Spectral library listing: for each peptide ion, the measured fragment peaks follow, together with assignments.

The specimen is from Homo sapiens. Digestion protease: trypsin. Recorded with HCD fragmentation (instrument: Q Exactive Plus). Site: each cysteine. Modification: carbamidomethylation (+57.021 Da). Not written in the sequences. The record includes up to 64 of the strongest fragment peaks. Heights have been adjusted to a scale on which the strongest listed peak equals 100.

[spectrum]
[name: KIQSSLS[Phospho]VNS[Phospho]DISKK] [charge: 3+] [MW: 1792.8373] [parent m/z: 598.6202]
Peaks
m/z=101.071 intensity=5 ion=Q immonium
m/z=110.072 intensity=8
m/z=113.108 intensity=3
m/z=124.076 intensity=6
m/z=129.102 intensity=100 ion=y1-H2O
m/z=130.087 intensity=11 ion=y1-NH3
m/z=131.081 intensity=6
m/z=136.076 intensity=4
m/z=141.102 intensity=8
m/z=147.113 intensity=19 ion=y1
m/z=175.119 intensity=9
m/z=195.113 intensity=5
m/z=197.165 intensity=8
m/z=198.087 intensity=4
m/z=212.139 intensity=4
m/z=216.098 intensity=3
m/z=216.134 intensity=12
m/z=224.175 intensity=4 ion=b2-H2O
m/z=242.150 intensity=6
m/z=242.186 intensity=5 ion=b2
m/z=275.208 intensity=5 ion=y2
m/z=299.098 intensity=4
m/z=330.189 intensity=6 ion=y6-H3PO4++
m/z=352.235 intensity=4 ion=b3-H2O
m/z=362.239 intensity=11 ion=y3
m/z=370.246 intensity=7 ion=b3
m/z=378.699 intensity=4
m/z=387.211 intensity=14 ion=y7-H3PO4++
m/z=390.735 intensity=19
m/z=399.247 intensity=69
m/z=413.245 intensity=3 ion=b8-H3PO4++
m/z=419.171 intensity=3
m/z=428.250 intensity=5
m/z=471.256 intensity=4
m/z=475.325 intensity=8 ion=y4
m/z=521.952 intensity=5
m/z=527.299 intensity=7
m/z=527.630 intensity=15
m/z=533.302 intensity=25
m/z=539.284 intensity=5
m/z=544.309 intensity=5 ion=b5
m/z=549.301 intensity=4
m/z=560.287 intensity=4
m/z=562.288 intensity=3
m/z=565.961 intensity=9 ion=precursor-H3PO4+++
m/z=590.350 intensity=4 ion=y5
m/z=596.387 intensity=4
m/z=614.830 intensity=5
m/z=642.349 intensity=3
m/z=657.391 intensity=4 ion=b6
m/z=659.372 intensity=7 ion=y6-H3PO4
m/z=661.836 intensity=4
m/z=663.817 intensity=4 ion=y12-H3PO4++
m/z=669.851 intensity=6
m/z=670.350 intensity=10
m/z=678.854 intensity=3
m/z=719.332 intensity=4
m/z=726.405 intensity=5
m/z=735.398 intensity=4
m/z=756.387 intensity=7
m/z=757.370 intensity=4
m/z=773.415 intensity=32 ion=y7-H3PO4
m/z=825.485 intensity=7 ion=b8-H3PO4
m/z=1059.637 intensity=3
Conf.: 98%

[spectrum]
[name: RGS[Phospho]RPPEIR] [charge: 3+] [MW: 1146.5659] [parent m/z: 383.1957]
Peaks
m/z=110.072 intensity=10
m/z=112.087 intensity=10 ion=R-NH3 immonium
m/z=124.156 intensity=2
m/z=158.092 intensity=4 ion=y1-NH3
m/z=175.119 intensity=24 ion=y1
m/z=178.608 intensity=2
m/z=206.132 intensity=4
m/z=211.617 intensity=3
m/z=214.130 intensity=11 ion=b2
m/z=215.138 intensity=2
m/z=220.130 intensity=29 ion=b4-H3PO4++
m/z=255.120 intensity=3
m/z=260.143 intensity=2
m/z=283.152 intensity=3 ion=b3-H3PO4
m/z=288.202 intensity=24 ion=y2
m/z=306.179 intensity=10 ion=y5++
m/z=325.179 intensity=2
m/z=330.854 intensity=12
m/z=340.203 intensity=8
m/z=344.861 intensity=12
m/z=349.875 intensity=2
m/z=350.537 intensity=100 ion=precursor-H3PO4+++
m/z=351.200 intensity=3
m/z=355.881 intensity=3
m/z=356.540 intensity=35
m/z=359.194 intensity=3
m/z=367.708 intensity=7
m/z=368.701 intensity=2
m/z=376.712 intensity=4
m/z=395.290 intensity=2
m/z=397.229 intensity=3
m/z=417.247 intensity=3 ion=y3
m/z=422.226 intensity=13
m/z=438.245 intensity=4 ion=b8-H3PO4++
m/z=438.740 intensity=3
m/z=447.250 intensity=8 ion=y8-H3PO4++
m/z=495.779 intensity=4
m/z=514.300 intensity=19 ion=y4
m/z=611.349 intensity=15 ion=y5
Conf.: 99%